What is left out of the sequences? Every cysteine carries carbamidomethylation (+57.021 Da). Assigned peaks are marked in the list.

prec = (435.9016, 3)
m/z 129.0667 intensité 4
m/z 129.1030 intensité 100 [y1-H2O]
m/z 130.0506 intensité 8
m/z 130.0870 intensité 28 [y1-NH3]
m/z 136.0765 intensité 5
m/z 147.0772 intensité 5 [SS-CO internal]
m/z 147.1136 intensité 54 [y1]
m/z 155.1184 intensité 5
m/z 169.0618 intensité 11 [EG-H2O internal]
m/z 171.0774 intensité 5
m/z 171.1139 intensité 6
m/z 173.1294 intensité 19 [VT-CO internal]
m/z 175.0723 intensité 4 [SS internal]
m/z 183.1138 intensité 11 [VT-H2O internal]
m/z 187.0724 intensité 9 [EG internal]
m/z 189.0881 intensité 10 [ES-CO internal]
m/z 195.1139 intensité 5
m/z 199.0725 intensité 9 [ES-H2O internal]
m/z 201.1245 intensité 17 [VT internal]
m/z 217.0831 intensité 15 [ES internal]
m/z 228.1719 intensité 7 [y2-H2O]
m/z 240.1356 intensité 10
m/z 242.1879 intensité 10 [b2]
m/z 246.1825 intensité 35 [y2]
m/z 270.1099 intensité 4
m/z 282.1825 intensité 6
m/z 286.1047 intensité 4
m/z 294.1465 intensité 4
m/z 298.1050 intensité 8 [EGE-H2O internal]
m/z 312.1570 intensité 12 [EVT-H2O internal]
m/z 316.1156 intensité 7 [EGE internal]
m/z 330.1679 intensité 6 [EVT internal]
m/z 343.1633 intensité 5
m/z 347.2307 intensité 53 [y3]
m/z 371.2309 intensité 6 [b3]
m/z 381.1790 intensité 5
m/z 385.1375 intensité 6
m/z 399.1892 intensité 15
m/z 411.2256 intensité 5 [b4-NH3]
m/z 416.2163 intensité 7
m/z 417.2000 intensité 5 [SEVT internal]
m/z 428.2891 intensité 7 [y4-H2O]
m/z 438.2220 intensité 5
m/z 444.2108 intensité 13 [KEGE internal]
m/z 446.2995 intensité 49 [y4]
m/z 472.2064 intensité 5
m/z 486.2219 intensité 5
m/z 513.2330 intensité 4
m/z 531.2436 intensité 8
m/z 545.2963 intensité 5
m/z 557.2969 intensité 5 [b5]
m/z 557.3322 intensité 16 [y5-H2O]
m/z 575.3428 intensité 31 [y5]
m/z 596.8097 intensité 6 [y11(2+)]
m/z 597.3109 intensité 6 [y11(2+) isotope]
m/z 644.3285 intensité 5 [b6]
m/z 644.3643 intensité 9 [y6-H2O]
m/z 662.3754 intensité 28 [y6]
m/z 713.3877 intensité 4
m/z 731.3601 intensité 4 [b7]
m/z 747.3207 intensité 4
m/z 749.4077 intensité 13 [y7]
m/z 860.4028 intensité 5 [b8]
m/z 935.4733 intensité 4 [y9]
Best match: LKEGESSEVTVK
Est. probability: 99%
Molecular formula: C55H96N14O22
Matched intensity: 82%
Source protein: Exported protein (KsCSTR_20780, Q1Q2W2)
Residues: 431-442
Observed mass: 1304.683 Da
Residues whose order the peaks leave open: G4-E5

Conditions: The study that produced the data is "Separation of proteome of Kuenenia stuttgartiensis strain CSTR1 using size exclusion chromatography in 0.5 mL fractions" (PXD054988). The sample originates from Candidatus Kuenenia stuttgartensis. Proteins were cut into peptides with trypsin. Instrument: Orbitrap Fusion (fragmentation by HCD).